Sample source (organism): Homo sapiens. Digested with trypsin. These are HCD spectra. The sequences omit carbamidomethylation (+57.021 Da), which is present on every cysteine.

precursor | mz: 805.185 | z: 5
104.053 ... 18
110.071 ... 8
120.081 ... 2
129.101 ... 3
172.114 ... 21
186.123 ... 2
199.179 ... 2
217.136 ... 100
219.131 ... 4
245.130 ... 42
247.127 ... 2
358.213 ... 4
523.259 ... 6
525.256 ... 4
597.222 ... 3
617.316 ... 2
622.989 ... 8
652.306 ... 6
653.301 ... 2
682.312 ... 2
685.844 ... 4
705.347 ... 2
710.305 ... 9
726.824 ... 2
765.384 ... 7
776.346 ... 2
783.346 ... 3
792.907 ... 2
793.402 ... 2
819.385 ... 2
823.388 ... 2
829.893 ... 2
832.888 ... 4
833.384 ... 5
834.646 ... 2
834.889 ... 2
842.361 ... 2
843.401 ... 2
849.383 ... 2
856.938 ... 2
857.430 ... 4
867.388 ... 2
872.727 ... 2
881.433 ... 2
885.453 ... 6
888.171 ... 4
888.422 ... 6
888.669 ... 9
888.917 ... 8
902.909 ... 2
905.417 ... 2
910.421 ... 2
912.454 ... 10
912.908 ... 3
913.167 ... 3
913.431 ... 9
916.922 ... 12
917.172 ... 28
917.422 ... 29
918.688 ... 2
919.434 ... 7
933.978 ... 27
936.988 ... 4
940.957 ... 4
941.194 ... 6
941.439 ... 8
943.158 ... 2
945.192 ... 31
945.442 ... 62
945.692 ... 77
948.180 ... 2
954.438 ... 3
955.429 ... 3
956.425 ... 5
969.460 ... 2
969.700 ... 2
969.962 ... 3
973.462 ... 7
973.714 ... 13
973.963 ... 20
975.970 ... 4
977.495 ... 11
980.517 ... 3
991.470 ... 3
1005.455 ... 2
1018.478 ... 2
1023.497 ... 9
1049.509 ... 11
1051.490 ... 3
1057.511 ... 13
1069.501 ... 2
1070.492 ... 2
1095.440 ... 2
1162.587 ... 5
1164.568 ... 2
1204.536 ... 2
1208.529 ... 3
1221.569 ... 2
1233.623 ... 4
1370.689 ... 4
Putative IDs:
1. MLLDSEQHPCQLKDNVCSPGGATIHALHFLESGGFR	confident
Molecular formula: C173H269N51O54S3; Calculated mass: 4020.9033 Da; Cleavages seen: 21 of 35; From protein: Pyrroline-5-carboxylate reductase 2 (PYCR2, Q96C36); Protein's organism: Homo sapiens; Precursor neutral mass: 4020.889 Da; Order not fixed by the main ion series: M1-L2, D4-H8, C10-L12, D14-N15, G21-A22, T23-I24, S32-R36
Matched peaks:
217.136,a2
245.130,b2
933.978,y18++
104.053,M immonium
1057.511,y20++
977.495,y19++
1049.509,y9
912.454,y8
1023.497,y28+++
622.989,y18+++
110.071,H immonium
765.384,y7
652.306,y6
523.259,y5
885.453,y17++
1162.587,y10
685.844,y12++
1233.623,y11
1370.689,y12
857.430,y24+++
358.213,b3
525.256,y9++
954.438,b8
1051.490,b9
617.316,y11++
120.081,F immonium
705.347,y20+++
1221.569,y23++
793.402,y14++ isotope
726.824,b12++
856.938,y16++
905.417,b15++
792.907,y14++